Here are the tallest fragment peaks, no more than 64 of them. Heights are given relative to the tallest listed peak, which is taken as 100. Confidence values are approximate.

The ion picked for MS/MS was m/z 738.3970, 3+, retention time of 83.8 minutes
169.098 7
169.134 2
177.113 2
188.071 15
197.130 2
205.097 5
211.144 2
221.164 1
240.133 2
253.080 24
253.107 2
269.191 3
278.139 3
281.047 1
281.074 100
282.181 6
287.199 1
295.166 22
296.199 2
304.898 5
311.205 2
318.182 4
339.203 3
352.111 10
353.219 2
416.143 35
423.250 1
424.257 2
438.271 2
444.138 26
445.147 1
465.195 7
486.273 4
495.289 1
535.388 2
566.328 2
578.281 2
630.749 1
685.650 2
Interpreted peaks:
  205.097 y1
  318.182 y2
  486.273 y4
  240.133 b3
  339.203 b4
  438.271 b5
  495.289 b6
  566.328 b7
Suggested sequence: AAPVVGAPIATGFNAGYVAPALW
Certainty: 90%
Mods: none | Elemental formula: C106H157N25O27 | Precursor error: +0.5 ppm | Bond coverage: 8 of 22 | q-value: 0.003 | Organism: Hermetia illucens | Observed mass: 2212.169 Da | Order not shown by the fragments: A1-P3, P8-A19, P20-A21

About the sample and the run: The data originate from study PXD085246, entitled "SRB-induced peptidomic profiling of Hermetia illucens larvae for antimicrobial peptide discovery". This sample is of Hermetia illucens origin. Sample conditions: material: whole larvae; time: fifth-instar larvae, 24 h after challenge; treatment: untreated control; extract: 8 M urea lysate, ultrafiltration filtrate (peptides). There was no protease digestion in this experiment. Fragmentation: HCD; instrument: Q Exactive HF-X.